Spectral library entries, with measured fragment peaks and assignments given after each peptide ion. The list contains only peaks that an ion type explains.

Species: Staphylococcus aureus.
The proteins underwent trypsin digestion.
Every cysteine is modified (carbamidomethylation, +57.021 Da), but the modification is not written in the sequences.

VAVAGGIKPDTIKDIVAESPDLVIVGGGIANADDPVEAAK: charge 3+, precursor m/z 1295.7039
270.182 16 b3
289.187 11 y3
326.173 14 PDL internal
341.219 17 b4
398.240 10 b5
413.204 9 SPDL internal
418.230 10 y4
455.262 14 b6
538.325 9 PDLVI internal
568.348 26 b7
614.352 76 y6
696.435 13 b8
712.353 10 y7-NH3
729.380 26 y7
844.407 9 y8
889.505 13 b18(2+)
908.527 10 b10
915.447 13 y9
933.026 12 b19(2+)
933.528 16 b19(2+)+i
1029.491 22 y10
1039.075 16 b21(2+)
1095.614 15 b22(2+)
1100.529 31 y11
1122.657 19 b12
1136.640 10 b23-NH3(2+)
1145.149 24 b23(2+)
1145.644 47 b23(2+)+i
1201.681 22 b24(2+)
1213.612 13 y12
1251.220 9 b25(2+)
1270.634 22 y13
1327.642 26 y14
1384.674 100 y15
1478.873 9 b15
1483.745 77 y16
1577.926 19 b16
1596.823 59 y17
1648.955 10 b17
1695.894 15 y18
1696.910 17 y18+i
1778.013 18 b18
1808.977 9 y19
1865.026 16 b19
2021.071 23 y21
Match probability: 0.99

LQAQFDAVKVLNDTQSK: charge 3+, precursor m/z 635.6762
147.113 17 y1
200.104 22 QA internal
225.124 17 b2-NH3
234.145 15 y2
242.150 66 b2
313.187 12 b3
463.249 28 y4
692.323 20 y6
732.888 25 y13(2+)
788.404 17 y14-NH3(2+)
805.406 33 y7
823.930 16 y15-NH3(2+)
832.438 100 y15(2+)
887.958 15 y16-NH3(2+)
904.477 27 y8
1032.567 33 y9
Match probability: 0.99

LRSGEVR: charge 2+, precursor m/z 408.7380
72.082 22 imm V
84.045 5 imm E-H2O
86.097 100 imm L/I
102.056 15 imm E
112.087 10 imm R-NH3
158.093 14 y1-NH3
175.119 35 y1
253.166 24 b2-NH3
257.161 6 y2-NH3
270.193 8 b2
274.188 85 y2
343.684 6 y6-NH3(2+)
399.733 12 p-H2O(2+)
400.226 26 p-NH3(2+)
414.244 3 b4
460.250 3 y4
515.293 12 a5
543.291 47 b5
547.284 24 y5
614.363 4 a6
642.360 8 b6
686.361 6 y6-NH3
Match probability: 0.99